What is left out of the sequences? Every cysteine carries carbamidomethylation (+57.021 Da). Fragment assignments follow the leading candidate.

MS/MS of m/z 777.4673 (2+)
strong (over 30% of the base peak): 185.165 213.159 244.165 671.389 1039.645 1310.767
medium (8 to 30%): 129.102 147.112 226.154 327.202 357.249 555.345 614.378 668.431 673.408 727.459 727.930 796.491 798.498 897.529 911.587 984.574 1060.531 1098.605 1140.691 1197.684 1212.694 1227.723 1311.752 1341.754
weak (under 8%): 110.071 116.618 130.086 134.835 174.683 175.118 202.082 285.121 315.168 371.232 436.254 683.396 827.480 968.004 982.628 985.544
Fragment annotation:
129.102,y1-H2O
130.086,y1-NH3
147.112,y1
185.165,a2
202.082,int(NS)
213.159,b2
226.154,y2-H2O
244.165,y2
315.168,int(LNS)
327.202,b3
357.249,y3
614.378,y5
671.389,y13^2+
727.459,y6
727.930,y14^2+
798.498,y7
911.587,y8
982.628,y9
1039.645,y10
1140.691,y11
1197.684,b12
1227.723,y12
1310.767,b13
1341.754,y13
Peptide call: VLNSTGALALKEIPK (very high)
Modifications: none
Elemental formula: C70H124N18O21
Theoretical neutral mass: 1552.9188 Da
Mass error: +0.8 ppm
Intensity explained: 75%
Bond coverage: 13 of 14
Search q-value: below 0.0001
Source protein: Dihydrolipoyl dehydrogenase (BATR1942_05075, A0ABM5LVS4)
Protein positions: 163-177
Species: Bacillus atrophaeus
Neutral mass: 1552.920 Da
Order not fixed by the main ion series: K11-E12

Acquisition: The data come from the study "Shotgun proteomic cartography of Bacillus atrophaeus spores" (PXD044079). Sample: Bacillus atrophaeus ATCC 9372. Experimental condition: strain: ATCC 9372; material: spores; extract: SDS-PAGE single band, trypsin digest. Digest: trypsin. Source instrument: Q Exactive HF.